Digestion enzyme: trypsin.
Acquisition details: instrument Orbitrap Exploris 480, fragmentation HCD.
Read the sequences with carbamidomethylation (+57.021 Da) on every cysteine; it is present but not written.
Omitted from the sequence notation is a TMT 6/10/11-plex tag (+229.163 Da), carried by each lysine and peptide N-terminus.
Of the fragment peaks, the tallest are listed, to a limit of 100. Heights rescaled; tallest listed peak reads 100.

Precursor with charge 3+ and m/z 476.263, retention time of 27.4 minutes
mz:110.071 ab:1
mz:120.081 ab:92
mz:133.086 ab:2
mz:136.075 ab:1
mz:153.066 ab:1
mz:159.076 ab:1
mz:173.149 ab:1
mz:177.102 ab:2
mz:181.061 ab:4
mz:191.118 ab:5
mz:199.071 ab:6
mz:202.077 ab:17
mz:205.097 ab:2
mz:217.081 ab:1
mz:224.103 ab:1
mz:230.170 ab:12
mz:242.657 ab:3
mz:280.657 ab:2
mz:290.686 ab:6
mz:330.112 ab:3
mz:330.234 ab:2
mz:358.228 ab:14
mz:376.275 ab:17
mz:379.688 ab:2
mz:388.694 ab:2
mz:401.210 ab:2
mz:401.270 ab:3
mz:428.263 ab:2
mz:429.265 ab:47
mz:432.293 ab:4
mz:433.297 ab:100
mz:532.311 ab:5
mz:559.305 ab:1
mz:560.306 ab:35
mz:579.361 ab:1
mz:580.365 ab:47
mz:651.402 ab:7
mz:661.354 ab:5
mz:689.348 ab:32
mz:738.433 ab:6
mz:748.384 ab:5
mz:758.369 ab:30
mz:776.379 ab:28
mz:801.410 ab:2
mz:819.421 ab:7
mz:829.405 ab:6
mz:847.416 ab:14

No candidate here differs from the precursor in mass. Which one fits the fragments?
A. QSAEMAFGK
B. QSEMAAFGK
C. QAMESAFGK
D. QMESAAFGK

C, QAMESAFGK. The counts of b and y ions that match are 8 for A, 8 for B, 12 for C and 8 for D.

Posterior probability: 99%
Annotated peaks:
y1	376.275
y2	433.297
y3	580.365
y3++	290.686
y4	651.402
y5	738.433
b1	358.228
b2	429.265
b3	560.306
b4	689.348
b5	776.379
b6	847.416
b5-H2O	758.369
b6-H2O	829.405
a1	330.234
a2	401.270
a3	532.311
a4	661.354
a5	748.384
a6	819.421
int SA	159.076
int FG-CO	177.102
int ES-H2O	199.071
int FG	205.097
int ES	217.081
imm. F	120.081
cleaved tag	230.170